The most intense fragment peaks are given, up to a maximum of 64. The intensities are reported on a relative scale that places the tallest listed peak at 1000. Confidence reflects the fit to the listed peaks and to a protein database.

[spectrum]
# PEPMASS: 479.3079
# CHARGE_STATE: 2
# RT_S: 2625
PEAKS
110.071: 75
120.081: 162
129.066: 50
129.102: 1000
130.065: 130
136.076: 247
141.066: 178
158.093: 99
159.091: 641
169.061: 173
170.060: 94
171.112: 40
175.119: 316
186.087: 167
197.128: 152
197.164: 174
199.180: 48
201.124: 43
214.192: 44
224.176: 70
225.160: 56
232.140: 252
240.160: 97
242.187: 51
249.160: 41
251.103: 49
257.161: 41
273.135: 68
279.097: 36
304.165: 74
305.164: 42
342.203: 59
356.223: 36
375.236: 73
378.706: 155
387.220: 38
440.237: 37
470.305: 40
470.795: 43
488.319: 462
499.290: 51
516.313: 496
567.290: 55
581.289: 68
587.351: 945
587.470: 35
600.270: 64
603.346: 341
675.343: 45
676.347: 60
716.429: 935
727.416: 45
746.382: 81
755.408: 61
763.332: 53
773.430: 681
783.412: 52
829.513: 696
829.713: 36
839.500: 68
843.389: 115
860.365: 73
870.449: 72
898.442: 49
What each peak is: y1 = 175.119 | y4 = 516.313 | y5 = 603.346 | y6 = 716.429 | y7 = 829.513 | b2 = 242.187 | y1-17 = 158.093 | y2-17 = 257.161 | y4-17 = 499.290 | b2-18 = 224.176 | b2-17 = 225.160 | a2 = 214.192 | precursor-18^2+ = 470.305 | precursor-17^2+ = 470.795 | internal LEV = 342.203
Interpretation: KLLSLEVR - very strong, 98%
Error: -0.6 ppm
Backbone bonds with an ion: 5 of 7
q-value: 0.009
From protein: Tubulin polyglutamylase TTLL5 (TTLL5, Q6EMB2)
Location: 545-552
Neutral mass: 956.601 Da
Order not shown by the fragments: L5-V7

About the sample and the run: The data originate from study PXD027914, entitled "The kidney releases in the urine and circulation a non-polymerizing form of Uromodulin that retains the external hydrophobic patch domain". The sample was prepared from Homo sapiens. Conditions of this sample: material: urine; method: Orbitrap Exploris 480, FAIMS 3 compensation voltages, 180 min gradient. Protease: trypsin. Fragmentation was carried out by HCD.